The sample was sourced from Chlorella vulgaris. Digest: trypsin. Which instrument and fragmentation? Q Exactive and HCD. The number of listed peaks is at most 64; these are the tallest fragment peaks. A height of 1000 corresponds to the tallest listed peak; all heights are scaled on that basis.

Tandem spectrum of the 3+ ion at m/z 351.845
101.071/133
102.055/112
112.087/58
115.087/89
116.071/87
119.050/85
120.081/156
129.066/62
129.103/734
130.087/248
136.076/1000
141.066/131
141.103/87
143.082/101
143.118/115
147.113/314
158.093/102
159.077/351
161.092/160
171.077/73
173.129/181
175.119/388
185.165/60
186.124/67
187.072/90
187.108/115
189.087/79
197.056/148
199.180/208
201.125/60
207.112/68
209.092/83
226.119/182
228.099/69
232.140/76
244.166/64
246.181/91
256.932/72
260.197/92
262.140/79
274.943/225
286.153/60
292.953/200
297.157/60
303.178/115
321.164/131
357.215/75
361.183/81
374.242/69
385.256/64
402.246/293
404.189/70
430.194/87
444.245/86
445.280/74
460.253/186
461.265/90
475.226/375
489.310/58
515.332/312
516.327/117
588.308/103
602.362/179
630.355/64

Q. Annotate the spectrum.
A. [(147.113, "y1"), (262.140, "y2"), (489.310, "y4"), (187.072, "b2"), (129.103, "y1-H2O"), (130.087, "y1-NH3"), (187.108, "y3-NH3²⁺"), (159.077, "a2"), (444.245, "internal TVKD"), (136.076, "Y immonium")]

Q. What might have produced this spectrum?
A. DAYNTVKDK
Probability correct: 95%

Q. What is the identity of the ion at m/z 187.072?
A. The m/z 187.072 peak is b2, meaning the first 2 residues (DA), charge 1+.